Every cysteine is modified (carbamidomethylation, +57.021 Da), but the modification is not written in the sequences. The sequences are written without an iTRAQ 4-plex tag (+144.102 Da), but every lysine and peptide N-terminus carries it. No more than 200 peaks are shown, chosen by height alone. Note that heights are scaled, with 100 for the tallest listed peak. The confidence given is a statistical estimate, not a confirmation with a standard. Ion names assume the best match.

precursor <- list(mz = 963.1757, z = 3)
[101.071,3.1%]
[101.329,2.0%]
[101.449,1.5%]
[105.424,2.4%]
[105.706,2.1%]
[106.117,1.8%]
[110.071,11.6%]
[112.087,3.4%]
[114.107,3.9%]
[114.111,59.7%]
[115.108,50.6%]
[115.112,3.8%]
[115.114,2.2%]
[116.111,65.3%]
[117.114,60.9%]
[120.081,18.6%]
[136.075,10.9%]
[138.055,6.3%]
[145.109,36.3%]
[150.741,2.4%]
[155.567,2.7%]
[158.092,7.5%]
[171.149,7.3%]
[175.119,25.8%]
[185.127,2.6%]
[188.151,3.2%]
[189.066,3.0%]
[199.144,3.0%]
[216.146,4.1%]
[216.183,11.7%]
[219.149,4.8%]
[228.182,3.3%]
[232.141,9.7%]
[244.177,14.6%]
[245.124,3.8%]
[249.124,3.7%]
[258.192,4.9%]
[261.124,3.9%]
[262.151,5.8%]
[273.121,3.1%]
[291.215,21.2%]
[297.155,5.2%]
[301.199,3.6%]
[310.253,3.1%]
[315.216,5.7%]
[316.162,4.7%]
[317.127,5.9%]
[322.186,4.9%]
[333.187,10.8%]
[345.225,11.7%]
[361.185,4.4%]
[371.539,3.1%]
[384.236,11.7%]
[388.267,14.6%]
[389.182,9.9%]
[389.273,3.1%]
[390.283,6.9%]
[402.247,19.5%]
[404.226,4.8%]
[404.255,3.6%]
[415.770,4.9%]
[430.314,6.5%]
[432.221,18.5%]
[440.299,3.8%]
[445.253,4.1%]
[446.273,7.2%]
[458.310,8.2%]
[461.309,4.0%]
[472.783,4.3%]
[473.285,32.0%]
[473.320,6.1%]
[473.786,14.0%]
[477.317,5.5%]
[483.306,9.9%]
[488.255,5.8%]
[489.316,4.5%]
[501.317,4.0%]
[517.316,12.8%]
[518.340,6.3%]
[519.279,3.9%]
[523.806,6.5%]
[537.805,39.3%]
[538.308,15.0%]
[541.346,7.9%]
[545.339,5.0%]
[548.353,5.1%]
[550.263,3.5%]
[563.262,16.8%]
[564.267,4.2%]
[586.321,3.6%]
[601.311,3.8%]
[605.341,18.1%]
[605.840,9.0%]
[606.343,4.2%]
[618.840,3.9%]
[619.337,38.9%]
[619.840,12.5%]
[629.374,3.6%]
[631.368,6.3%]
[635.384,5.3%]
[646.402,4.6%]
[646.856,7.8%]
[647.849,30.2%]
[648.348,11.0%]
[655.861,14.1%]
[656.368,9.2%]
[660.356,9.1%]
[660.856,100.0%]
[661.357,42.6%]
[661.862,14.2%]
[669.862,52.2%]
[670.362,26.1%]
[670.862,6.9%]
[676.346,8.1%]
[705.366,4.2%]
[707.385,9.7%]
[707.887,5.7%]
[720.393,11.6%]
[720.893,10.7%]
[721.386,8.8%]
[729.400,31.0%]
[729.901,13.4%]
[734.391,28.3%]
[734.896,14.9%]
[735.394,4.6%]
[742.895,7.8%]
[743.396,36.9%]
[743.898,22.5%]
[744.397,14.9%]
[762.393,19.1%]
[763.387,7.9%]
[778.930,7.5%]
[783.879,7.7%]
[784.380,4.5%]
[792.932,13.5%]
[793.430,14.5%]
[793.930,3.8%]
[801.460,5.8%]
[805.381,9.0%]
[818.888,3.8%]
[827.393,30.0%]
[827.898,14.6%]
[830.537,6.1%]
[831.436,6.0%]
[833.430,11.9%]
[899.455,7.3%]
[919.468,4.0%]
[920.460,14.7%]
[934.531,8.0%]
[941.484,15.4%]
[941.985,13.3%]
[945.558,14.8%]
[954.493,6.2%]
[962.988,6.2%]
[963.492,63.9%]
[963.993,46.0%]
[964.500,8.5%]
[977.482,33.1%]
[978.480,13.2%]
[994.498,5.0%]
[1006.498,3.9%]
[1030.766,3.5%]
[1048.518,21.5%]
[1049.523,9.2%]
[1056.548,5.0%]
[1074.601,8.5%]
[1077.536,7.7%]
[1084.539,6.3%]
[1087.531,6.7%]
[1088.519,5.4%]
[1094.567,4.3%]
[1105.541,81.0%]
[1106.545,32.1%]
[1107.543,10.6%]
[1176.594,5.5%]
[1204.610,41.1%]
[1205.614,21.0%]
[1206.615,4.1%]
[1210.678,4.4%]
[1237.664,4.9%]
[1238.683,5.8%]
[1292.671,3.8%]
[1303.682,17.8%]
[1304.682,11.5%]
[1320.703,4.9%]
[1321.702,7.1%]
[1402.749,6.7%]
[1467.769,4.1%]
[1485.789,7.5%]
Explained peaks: [(175.119, "y1 +R"), (262.151, "y2 +S"), (333.187, "y3 +A"), (446.273, "y4 +L"), (545.339, "y5 +V"), (705.366, "y6 +C"), (762.393, "y7 +G"), (833.430, "y8 +A"), (920.460, "y9 +S"), (977.482, "y10 +G"), (1048.518, "y11 +A"), (1105.541, "y12 +G"), (1204.610, "y13 +V"), (1303.682, "y14 +V"), (1402.749, "y15 +V"), (244.177, "b1 +V"), (315.216, "b2 +A"), (402.247, "b3 +S"), (501.317, "b4 +V"), (830.537, "b6 +GK"), (415.770, "b6++"), (945.558, "b7 +D"), (473.285, "b7++"), (1074.601, "b8 +E"), (537.805, "b8++"), (1237.664, "b9 +Y"), (619.337, "b9++"), (669.862, "b10++ +T"), (1485.789, "b11 +F"), (743.396, "b11++"), (792.932, "b12++ +V"), (158.092, "y1-NH3"), (245.124, "y2-NH3"), (316.162, "y3-NH3"), (1087.531, "y12-H2O"), (1088.519, "y12-NH3"), (384.236, "b3-H2O"), (483.306, "b4-H2O"), (1320.703, "b10-H2O"), (1321.702, "b10-NH3"), (660.856, "b10-H2O++"), (1467.769, "b11-H2O"), (734.391, "b11-H2O++"), (216.183, "a1"), (473.320, "a4"), (171.149, "int. VV-CO"), (185.127, "int. LA"), (199.144, "int. VV"), (249.124, "int. TF"), (273.121, "int. GAGS"), (317.127, "int. GCV"), (445.253, "int. GKD"), (112.087, "imm R-NH3"), (120.081, "imm F"), (136.075, "imm Y"), (145.109, "tag ion"), (114.107, "reporter ion"), (114.111, "reporter ion"), (115.108, "reporter ion"), (115.112, "reporter ion"), (115.114, "reporter ion"), (116.111, "reporter ion"), (117.114, "reporter ion"), (473.786, "b7++ isotope"), (538.308, "b8++ isotope"), (619.840, "b9++ isotope"), (661.357, "b10-H2O++ isotope"), (661.862, "b10-H2O++ 2nd isotope"), (670.362, "b10++ isotope"), (670.862, "b10++ 2nd isotope"), (734.896, "b11-H2O++ isotope"), (735.394, "b11-H2O++ 2nd isotope"), (743.898, "b11++ isotope"), (744.397, "b11++ 2nd isotope"), (793.430, "b12++ isotope"), (793.930, "b12++ 2nd isotope"), (978.480, "y10 isotope"), (1049.523, "y11 isotope"), (1106.545, "y12 isotope"), (1107.543, "y12 2nd isotope"), (1205.614, "y13 isotope"), (1206.615, "y13 2nd isotope"), (1304.682, "y14 isotope")]
Ranked matches:
1. VASVGKDEYTFVVVGAGSAGCVLASR 0.99
Precursor error: -3.5 ppm | Intensity explained: 63% | Protein: Choline dehydrogenase, mitochondrial (Chdh, Q8BJ64) | Location: 35-60

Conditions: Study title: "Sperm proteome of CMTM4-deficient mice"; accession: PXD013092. This sample is of Mus musculus origin. The digest was prepared with trypsin. The experiment used Q Exactive as its mass spectrometer.